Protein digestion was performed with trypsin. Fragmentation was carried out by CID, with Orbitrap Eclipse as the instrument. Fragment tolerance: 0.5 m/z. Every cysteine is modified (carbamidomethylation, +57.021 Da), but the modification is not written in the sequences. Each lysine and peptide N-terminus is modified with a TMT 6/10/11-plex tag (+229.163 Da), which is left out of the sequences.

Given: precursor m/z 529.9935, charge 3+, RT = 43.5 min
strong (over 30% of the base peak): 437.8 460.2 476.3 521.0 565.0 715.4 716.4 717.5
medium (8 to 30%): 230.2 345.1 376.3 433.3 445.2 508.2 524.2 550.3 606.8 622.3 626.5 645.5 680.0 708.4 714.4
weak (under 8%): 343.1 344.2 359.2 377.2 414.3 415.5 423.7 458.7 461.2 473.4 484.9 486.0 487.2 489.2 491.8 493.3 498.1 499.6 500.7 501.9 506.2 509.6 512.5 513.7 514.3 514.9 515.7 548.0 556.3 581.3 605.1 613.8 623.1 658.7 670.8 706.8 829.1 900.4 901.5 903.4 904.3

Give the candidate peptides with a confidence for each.
DDGKPQLK
ID confidence: 0.99

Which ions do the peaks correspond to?
b1+ (345.1), y1+ (376.3), y1+ isotope (377.2), b4++ (437.8), b2+ (460.2), b2+ isotope (461.2), prec-H2O+++ (524.2), b6++ (550.3), y6++ (565.0), b7++ (606.8), y7++ (622.3), y4+ (714.4)

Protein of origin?
Rab GTPase-activating protein 1-like (Rabgap1l, A6H6A9), residues 39 to 46.

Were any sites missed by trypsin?
No.